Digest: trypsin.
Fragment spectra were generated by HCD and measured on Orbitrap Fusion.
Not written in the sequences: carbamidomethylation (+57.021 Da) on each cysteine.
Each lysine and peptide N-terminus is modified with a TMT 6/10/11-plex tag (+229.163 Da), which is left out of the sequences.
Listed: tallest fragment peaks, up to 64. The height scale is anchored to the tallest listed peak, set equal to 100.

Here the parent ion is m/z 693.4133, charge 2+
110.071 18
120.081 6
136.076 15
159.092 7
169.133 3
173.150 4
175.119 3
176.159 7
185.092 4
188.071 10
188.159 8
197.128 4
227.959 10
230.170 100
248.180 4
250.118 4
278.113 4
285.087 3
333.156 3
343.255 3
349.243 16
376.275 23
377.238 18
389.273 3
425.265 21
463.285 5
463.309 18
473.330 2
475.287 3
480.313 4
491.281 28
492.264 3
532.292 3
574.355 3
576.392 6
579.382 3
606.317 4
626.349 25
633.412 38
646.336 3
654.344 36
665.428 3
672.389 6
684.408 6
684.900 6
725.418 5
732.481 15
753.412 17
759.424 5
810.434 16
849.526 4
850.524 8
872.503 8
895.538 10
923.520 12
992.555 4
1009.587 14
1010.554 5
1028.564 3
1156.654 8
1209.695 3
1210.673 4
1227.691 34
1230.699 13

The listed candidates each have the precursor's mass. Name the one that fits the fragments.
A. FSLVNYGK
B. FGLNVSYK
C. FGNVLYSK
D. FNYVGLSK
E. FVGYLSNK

Candidate D: FNYVGLSK. Matched b and y ions by option: 4 for A, 4 for B, 6 for C, 14 for D and 4 for E.

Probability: 0.99
Peak annotations: 376.275 y1 +K, 463.309 y2 +S, 576.392 y3 +L, 633.412 y4 +G, 732.481 y5 +V, 895.538 y6 +Y, 1009.587 y7 +N, 377.238 b1 +F, 491.281 b2 +N, 654.344 b3 +Y, 753.412 b4 +V, 810.434 b5 +G, 923.520 b6 +L, 1010.554 b7 +S, 349.243 a1, 463.285 a2, 626.349 a3, 725.418 a4, 684.408 prec-H2O++, 684.900 prec-NH3++, 250.118 int. NY-CO, 278.113 int. NY, 120.081 immonium F, 136.076 immonium Y, 230.170 whole tag